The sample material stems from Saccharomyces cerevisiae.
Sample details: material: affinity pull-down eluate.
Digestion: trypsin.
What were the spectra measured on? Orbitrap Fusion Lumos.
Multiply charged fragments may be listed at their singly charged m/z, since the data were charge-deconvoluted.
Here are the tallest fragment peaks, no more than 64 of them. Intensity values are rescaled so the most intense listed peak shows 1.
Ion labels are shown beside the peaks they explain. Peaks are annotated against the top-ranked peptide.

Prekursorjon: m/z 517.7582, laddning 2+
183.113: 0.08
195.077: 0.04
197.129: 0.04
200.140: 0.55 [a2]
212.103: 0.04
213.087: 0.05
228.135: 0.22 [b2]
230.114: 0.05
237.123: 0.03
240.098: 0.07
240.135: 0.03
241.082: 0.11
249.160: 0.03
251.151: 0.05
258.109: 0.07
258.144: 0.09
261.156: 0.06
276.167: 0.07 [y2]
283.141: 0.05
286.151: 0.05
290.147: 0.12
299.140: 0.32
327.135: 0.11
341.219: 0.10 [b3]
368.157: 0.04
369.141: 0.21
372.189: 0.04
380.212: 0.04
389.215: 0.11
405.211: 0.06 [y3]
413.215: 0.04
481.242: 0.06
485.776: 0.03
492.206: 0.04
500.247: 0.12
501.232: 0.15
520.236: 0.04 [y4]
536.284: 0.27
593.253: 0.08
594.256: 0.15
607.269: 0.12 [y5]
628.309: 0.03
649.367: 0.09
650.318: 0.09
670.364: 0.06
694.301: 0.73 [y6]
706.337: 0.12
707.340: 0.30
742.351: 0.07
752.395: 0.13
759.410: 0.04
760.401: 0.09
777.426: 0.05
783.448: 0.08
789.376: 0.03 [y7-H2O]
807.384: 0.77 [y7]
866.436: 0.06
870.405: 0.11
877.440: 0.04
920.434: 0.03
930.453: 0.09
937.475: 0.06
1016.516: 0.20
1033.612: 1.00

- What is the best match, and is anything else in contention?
  NLISSDETR
Assignment confidence: 0.99

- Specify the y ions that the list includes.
  y2, y3, y4, y5, y6 and y7.